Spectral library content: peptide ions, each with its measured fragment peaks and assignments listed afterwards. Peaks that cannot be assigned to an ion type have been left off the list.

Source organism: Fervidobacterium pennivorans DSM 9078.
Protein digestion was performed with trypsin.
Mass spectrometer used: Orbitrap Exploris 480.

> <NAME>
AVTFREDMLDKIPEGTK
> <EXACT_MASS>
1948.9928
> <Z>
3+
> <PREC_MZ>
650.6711
mass/charge,INTENSITY,assignment
120.0808,408,imm F
129.1021,6681,y1-H2O
130.0862,1204,y1-NH3
143.1177,7524,a2
147.1126,1677,y1
171.1126,2261,b2
227.1013,699,int. PE
244.1289,1307,int. DK
248.1605,492,y2
284.1236,550,int. PEG
305.1817,2088,y3
385.1707,841,int. PEGT
434.2241,444,y4
513.2664,1136,y5-H2O
531.2767,9999,y5
566.3058,473,y10^2
644.3600,2156,y6
701.3617,654,b12-H2O^2
710.3671,969,b12^2
772.4553,1040,y7
819.3982,3457,b7
839.9263,468,y14^2
881.4447,543,y15-H2O^2
887.4820,1991,y8
890.4514,3431,y15^2
950.4388,2876,b8
1000.5706,417,y9
1035.5214,810,a9
1063.5227,1754,b9
1178.5499,3631,b10
1306.6445,758,b11
END
Conf.: 0.99

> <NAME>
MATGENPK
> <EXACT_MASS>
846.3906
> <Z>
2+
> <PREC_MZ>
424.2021
mass/charge,INTENSITY,assignment
129.1022,5058,y1-H2O
130.0865,1133,y1-NH3
147.1128,3205,y1
173.0923,517,int. AT
175.0899,9999,a2
203.0848,3947,b2
226.1552,1938,y2-H2O
244.1657,9145,y2
288.1189,522,int. TGE
301.1148,624,int. GEN
341.1841,1243,y3-NH3
349.6784,795,y7-H2O^2
358.2090,1965,y3
402.1591,1027,int. TGEN
487.2496,615,y4
544.2721,3781,y5
627.3076,433,y6-H2O
645.3192,9682,y6
698.3417,2145,y7-H2O
716.3572,6210,y7
END
Conf.: 0.99

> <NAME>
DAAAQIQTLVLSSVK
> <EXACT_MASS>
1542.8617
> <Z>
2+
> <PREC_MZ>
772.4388
mass/charge,INTENSITY,assignment
129.1021,2771,y1-H2O
130.0863,865,y1-NH3
143.0813,1348,int. AA
147.1126,2180,y1
159.0765,2312,a2
187.0712,8227,b2
200.1026,2304,int. AQ
242.1498,1825,int. QI
258.1084,9999,b3
271.1400,1562,int. AAQ
329.1447,3881,b4
420.2447,2314,y4
457.2021,2007,b5
533.3289,2467,y5
632.3987,1940,y6
745.4855,1528,y7
846.5314,3242,y8
956.5767,961,y9-H2O
957.5599,1999,y9-NH3
974.5866,6679,y9
1087.6714,6308,y10
1198.7076,1355,y11-NH3
1215.7327,2795,y11
END
Conf.: 0.99

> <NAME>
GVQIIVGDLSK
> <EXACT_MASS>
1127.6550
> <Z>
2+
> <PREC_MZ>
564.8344
mass/charge,INTENSITY,assignment
129.1021,9999,a2
130.0864,629,y1-NH3
147.1126,1418,y1
157.0969,3545,b2
185.1647,637,int. IV-CO
201.1229,834,int. LS
213.1598,506,int. IV
214.1546,1415,int. QI-CO
216.1343,497,y2-H2O
229.1179,549,int. DL
234.1446,1916,y2
242.1500,793,int. QI
272.1243,857,int. VGD
285.1556,5615,b3
347.2290,1507,y3
385.2075,803,int. IVGD
398.2398,1059,b4
462.2559,625,y4
477.7841,1688,y9-H2O^2
519.2768,3632,y5
618.3453,4255,y6
731.4286,5253,y7
844.5124,2954,y8
955.5496,748,y9-NH3
972.5699,657,y9
END
Conf.: 0.99